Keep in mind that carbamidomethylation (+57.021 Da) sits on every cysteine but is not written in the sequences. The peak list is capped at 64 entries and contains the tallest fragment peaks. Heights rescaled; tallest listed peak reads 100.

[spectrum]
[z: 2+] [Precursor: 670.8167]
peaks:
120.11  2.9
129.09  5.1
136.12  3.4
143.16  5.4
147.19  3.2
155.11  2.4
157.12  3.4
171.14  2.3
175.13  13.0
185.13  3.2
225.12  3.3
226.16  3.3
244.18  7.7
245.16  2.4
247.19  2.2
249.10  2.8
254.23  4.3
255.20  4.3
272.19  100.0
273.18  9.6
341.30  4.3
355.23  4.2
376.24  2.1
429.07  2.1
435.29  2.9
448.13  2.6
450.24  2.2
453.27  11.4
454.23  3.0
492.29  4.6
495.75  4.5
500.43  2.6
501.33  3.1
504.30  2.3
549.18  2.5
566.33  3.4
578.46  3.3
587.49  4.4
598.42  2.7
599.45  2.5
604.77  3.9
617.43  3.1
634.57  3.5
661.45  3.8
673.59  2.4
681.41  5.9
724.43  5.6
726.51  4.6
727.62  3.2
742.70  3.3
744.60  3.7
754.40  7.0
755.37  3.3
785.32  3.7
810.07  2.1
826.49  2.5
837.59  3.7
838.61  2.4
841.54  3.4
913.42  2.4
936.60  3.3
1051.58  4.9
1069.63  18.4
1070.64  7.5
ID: GAMDELHSLDPR
Assignment confidence: 95%
Could also be: GADMELHSLDPR [5%]
Modified residues: none | Formula: C55H89N17O20S | Monoisotopic mass: 1339.6190 Da | Bonds covered: 7 of 11 | From protein: Serine/threonine-protein kinase tousled-like 1 (TLK1, Q9UKI8) | Position in protein: 47-58 | Neutral mass: 1339.619 Da | Termini: one end was not made by the enzyme | Order not shown by the fragments: G1-A2, M3-E5, L9-D10
Identified fragments for the first candidate: 272.19 y_2; 1069.63 b_10; 175.13 y_1; 1070.64 b_10 iso1; 754.40 b_7; 724.43 y_6; 129.09 b_2; 1051.58 b_10-H2O; 587.49 y_5; 254.23 y_2-H2O; 255.20 y_2-NH3; 837.59 y_7; 157.12 y_1-H2O; 841.54 b_8; 755.37 b_7 iso1; 617.43 b_6; 500.43 y_4; 838.61 y_7 iso1; 504.30 b_5

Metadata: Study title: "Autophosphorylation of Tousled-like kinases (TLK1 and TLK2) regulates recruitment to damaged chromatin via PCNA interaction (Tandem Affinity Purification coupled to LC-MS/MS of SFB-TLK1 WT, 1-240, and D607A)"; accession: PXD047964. Sample species: Homo sapiens. Experimental condition: strain: HEK293T; material: cells; treatment: tandem affinity purification with SFB-TLK1 bait; extract: streptavidin and S-protein affinity purified complexes. The enzyme used for digestion was trypsin. Source instrument: Orbitrap Fusion Lumos. The fragment scans are low resolution (about ±0.5 m/z).